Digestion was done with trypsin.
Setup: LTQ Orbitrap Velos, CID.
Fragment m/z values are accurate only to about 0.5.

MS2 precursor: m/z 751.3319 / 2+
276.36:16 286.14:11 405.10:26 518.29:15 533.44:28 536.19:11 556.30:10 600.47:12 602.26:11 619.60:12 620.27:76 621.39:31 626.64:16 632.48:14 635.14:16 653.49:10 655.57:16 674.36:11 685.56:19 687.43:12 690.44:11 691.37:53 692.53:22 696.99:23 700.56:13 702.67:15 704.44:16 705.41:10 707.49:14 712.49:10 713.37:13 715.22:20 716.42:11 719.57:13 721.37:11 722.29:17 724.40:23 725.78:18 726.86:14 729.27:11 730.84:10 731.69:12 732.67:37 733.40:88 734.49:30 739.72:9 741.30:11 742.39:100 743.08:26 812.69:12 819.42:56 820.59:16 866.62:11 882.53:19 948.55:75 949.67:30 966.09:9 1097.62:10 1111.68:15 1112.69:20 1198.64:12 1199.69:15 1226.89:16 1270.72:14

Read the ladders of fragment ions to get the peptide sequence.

The 2+ precursor at m/z 751.3319 corresponds to a neutral mass of 1500.649 Da.

We read the y series from the C-terminus, starting from water plus a proton (19.018):
y2 276.36: +257.34 = possibly A + W, or E + K/Q, or R + T (order not shown)
y3 405.10: +128.74 = E
y4 533.44: +128.34 = K/Q
y5 620.27: +86.83 = S
y6 691.37: +71.10 = A
y7 819.42: +128.05 = K/Q
y8 948.55: +129.13 = E
y9 1111.68: +163.13 = Y
y10 1198.64: +86.96 = S
Difference between MH+ and the last y ion: 303.02 = possibly F + R, or M(+15.99) + R (order not shown)

b ladder (N-terminus first), start = proton (1.007):
b 882.53: +881.52 = a stretch that the mass alone does not identify
b 1097.62: +215.09 = possibly K/Q + S, or N + T (order not shown)
Final b -> MH+ less water: 386.03 = a stretch that the mass alone does not identify

Sequence with mass gaps: <303.02>SYE(K/Q)AS(K/Q)E<257.34>.

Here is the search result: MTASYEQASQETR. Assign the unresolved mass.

- MTA: calculated 303.125, observed 303.02
- TR: calculated 257.149, observed 257.34
The peptide's calculated mass is 1500.651 Da.

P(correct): 99%
Identified fragments:
- y2, 276.36
- b3-H2O, 286.14
- y3, 405.10
- y4, 533.44
- b5-H2O, 536.19
- y9²⁺, 556.30
- y5-H2O, 602.26
- y5, 620.27
- y5 isotope, 621.39
- y6-NH3, 674.36
- y6, 691.37
- y6 isotope, 692.53
- precursor-H2O²⁺, 742.39
- y7, 819.42
- y7 isotope, 820.59
- b8, 882.53
- y8, 948.55
- y8 isotope, 949.67
- b10, 1097.62
- y9, 1111.68
- y10, 1198.64